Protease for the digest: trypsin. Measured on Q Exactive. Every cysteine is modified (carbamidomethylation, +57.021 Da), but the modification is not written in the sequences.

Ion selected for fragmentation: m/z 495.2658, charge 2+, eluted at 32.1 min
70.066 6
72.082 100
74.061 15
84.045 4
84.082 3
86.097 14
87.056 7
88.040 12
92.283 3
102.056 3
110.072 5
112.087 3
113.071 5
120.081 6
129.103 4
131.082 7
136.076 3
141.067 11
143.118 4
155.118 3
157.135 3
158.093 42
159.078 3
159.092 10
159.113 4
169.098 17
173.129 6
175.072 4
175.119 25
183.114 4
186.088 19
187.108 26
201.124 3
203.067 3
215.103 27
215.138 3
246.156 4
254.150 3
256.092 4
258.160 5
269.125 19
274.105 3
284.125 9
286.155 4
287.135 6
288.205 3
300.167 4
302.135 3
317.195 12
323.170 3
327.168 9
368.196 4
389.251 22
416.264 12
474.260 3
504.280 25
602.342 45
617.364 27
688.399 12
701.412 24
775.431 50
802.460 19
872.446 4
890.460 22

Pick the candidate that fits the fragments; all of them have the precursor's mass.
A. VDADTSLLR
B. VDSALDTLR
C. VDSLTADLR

B

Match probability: 0.99
Explained peaks: imm(V) = 72.082; imm(T) = 74.061; imm(L/I) = 86.097; imm(D) = 88.040; imm(R-NH3) = 112.087; int(SA-CO) = 131.082; int(SA-H2O) = 141.067; y1-NH3 = 158.093; int(SA) = 159.078; int(DS-CO) = 175.072; y1 = 175.119; a2 = 187.108; int(DS) = 203.067; b2 = 215.103; int(TL) = 215.138; int(DSA-H2O) = 256.092; int(DSA) = 274.105; b3-H2O = 284.125; y2 = 288.205; b3 = 302.135; y3 = 389.251; y4 = 504.280; y5 = 617.364; y6 = 688.399; y7 = 775.431; y8-H2O = 872.446; y8 = 890.460